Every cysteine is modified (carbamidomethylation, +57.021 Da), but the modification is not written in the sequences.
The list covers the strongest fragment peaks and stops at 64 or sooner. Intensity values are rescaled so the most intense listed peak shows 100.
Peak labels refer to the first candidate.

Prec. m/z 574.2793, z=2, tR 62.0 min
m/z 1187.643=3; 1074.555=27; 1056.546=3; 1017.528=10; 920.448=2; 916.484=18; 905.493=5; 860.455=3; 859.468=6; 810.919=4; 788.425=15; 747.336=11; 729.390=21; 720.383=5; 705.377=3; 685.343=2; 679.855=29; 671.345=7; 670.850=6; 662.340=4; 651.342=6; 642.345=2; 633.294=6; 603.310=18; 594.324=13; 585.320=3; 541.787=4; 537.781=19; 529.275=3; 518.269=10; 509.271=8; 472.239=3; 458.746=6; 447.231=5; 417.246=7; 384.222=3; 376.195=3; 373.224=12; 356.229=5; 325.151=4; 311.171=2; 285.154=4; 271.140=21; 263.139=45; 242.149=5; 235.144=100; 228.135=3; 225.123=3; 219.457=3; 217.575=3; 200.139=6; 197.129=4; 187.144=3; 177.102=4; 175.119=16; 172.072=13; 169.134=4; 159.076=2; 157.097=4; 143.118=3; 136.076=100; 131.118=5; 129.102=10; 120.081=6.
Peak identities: 175.119 y1 +R | 376.195 y3 +NS | 447.231 y4 +A | 518.269 y5 +A | 633.294 y6 +D | 747.336 y7 +N | 472.239 y9²⁺ +T[Dehydrated]L | 177.102 a2 | 120.081 imm. F
Putative IDs:
1. GFT[Dehydrated]LNDAANSR - 0.40
2. another sequence or form - 0.60

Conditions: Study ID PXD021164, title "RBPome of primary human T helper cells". The sample is from Homo sapiens. The protease here was trypsin. Acquired on Q Exactive HF with HCD.